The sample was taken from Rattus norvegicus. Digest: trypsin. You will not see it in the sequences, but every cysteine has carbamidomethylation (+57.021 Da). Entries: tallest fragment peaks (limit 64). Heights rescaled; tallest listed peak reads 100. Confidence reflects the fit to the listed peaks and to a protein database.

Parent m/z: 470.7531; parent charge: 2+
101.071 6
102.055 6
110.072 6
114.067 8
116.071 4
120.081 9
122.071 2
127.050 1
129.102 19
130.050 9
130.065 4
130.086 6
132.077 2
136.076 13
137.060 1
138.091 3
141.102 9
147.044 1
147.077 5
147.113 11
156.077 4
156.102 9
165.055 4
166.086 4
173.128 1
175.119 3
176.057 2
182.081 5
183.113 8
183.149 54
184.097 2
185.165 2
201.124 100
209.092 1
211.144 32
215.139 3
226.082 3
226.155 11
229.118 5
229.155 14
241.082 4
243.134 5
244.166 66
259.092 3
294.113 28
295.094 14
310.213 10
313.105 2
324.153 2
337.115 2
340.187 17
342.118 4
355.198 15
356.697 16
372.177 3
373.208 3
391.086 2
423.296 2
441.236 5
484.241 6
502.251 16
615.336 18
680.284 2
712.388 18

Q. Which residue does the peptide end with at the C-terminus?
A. Lysine (K)

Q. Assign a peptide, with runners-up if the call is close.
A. DLPIEEPK, firm, 99%

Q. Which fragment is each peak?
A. 147.113 y1+, 244.166 y2+, 373.208 y3+, 502.251 y4+, 615.336 y5+, 712.388 y6+, 356.697 y6++, 229.118 b2+, 129.102 y1-H2O+, 130.086 y1-NH3+, 226.155 y2-H2O+, 355.198 y3-H2O+, 484.241 y4-H2O+, 201.124 a2+, 183.149 internal LP-CO, 211.144 internal LP, 215.139 internal IE-CO, 241.082 internal EE-H2O, 243.134 internal IE, 259.092 internal EE, 340.187 internal PIE, 372.177 internal IEE, 102.055 imm E

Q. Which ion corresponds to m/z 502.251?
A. m/z 502.251, ion y4+, the last 4 residues (EEPK), charge 1+.